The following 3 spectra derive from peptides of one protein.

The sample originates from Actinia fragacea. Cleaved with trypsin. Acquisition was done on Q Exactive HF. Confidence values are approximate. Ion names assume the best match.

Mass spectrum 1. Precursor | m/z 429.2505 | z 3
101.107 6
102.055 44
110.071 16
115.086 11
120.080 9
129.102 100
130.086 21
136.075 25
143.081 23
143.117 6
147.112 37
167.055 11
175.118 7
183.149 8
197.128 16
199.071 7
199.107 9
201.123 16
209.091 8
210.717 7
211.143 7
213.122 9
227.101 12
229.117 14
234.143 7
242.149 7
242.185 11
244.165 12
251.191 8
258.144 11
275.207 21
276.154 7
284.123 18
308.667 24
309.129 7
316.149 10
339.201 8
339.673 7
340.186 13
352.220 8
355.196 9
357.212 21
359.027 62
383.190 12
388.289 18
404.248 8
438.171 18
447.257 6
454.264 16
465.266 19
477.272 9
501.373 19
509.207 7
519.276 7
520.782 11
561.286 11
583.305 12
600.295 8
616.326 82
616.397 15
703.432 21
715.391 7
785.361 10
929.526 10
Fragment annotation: [(101.107, "a1"), (102.055, "immonium E"), (129.102, "y1-H2O"), (130.086, "y1-NH3"), (147.112, "y1"), (211.143, "b2-NH3"), (251.191, "y4(2+)"), (275.207, "y2"), (316.149, "int. SDL"), (339.201, "b3-H2O"), (340.186, "b3-NH3"), (352.220, "y6(2+)"), (357.212, "b3"), (388.289, "y3"), (454.264, "b4"), (465.266, "y8(2+)"), (501.373, "y4"), (520.782, "y9-H2O(2+)"), (583.305, "b5"), (616.397, "y5"), (703.432, "y6"), (785.361, "b7"), (929.526, "y8")]
Assignment: KVEPESDLLKK
How sure: almost certain, 99%
Other candidates: none found
Probable second peptide in the scan: HGNEATLDAVEK (3+, m/z 428.55): y2 276.154, b3 309.129, b4 438.171, b5 509.207, y5 561.286

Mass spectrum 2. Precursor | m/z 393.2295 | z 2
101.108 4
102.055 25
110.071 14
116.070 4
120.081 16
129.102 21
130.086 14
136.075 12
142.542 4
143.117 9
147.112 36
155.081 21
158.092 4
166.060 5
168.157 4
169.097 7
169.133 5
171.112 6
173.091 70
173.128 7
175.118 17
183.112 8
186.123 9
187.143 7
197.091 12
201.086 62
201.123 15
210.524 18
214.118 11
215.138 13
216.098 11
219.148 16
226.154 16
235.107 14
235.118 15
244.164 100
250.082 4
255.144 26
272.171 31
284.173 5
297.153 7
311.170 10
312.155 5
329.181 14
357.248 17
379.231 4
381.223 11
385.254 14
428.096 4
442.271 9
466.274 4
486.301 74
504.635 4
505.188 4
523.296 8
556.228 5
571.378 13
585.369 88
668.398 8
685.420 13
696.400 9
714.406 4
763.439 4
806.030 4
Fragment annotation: [(102.055, "immonium E"), (158.092, "y1-NH3"), (173.091, "a2"), (175.118, "y1"), (201.086, "b2"), (255.144, "y2-NH3"), (272.171, "y2"), (385.254, "y3"), (486.301, "y4"), (585.369, "y5"), (696.400, "y6-H2O"), (714.406, "y6")]
Assignment: AEVTIPR
How sure: almost certain, 99%
Other candidates: none found

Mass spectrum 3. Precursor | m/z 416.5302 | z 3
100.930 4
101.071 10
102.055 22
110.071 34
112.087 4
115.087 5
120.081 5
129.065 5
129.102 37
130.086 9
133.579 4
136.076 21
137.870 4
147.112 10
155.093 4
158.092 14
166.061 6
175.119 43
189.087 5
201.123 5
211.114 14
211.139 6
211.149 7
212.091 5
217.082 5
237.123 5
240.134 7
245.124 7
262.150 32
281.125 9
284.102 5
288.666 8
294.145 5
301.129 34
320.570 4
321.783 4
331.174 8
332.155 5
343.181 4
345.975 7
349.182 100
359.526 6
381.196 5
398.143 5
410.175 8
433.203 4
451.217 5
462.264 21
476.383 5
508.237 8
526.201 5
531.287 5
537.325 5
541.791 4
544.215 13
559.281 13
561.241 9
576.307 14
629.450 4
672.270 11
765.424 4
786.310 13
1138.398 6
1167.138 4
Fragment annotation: [(101.071, "immonium Q"), (102.055, "immonium E"), (110.071, "immonium H"), (112.087, "immonium R-NH3"), (136.076, "immonium Y"), (158.092, "y1-NH3"), (175.119, "y1"), (201.123, "int. LS"), (245.124, "y2-NH3"), (262.150, "y2"), (301.129, "b2"), (331.174, "y3-H2O"), (332.155, "y3-NH3"), (349.182, "y3"), (398.143, "b3-NH3"), (462.264, "y4"), (526.201, "b4-H2O"), (544.215, "b4"), (559.281, "y5-NH3"), (576.307, "y5"), (672.270, "b5"), (786.310, "b6")]
Assignment: YHNEQNLSSR
How sure: almost certain, 99%
Other candidates: none found

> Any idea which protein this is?
Tight junction protein ZO-1-like isoform X1 (LOC116307187, A0A6P8J083, Actinia tenebrosa).